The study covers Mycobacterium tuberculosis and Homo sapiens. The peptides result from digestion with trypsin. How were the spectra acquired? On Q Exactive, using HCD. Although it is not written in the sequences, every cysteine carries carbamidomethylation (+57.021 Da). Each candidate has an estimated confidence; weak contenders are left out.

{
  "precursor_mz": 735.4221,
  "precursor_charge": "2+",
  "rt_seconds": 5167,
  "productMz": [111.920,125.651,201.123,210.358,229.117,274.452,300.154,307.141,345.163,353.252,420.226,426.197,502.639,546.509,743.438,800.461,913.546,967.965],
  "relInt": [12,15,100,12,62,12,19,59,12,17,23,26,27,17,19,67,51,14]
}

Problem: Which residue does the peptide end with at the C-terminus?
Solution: Lysine [K].

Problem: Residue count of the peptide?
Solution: A total of 14 residues.

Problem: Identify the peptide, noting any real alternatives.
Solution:
* DIASGLIGPLIICK, 99%

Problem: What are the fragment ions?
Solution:
- y2, 307.141
- y3, 420.226
- y6, 743.438
- y7, 800.461
- y8, 913.546
- b2, 229.117
- b3, 300.154
- b5-H2O, 426.197
- a2, 201.123

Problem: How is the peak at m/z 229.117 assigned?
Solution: The signal at m/z 229.117 corresponds to b2, namely the first 2 residues (DI), charge 1+.

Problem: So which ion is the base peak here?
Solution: The peak at m/z 201.123 comes from a2, that is, the first 2 residues (DI), charge 1+, minus CO.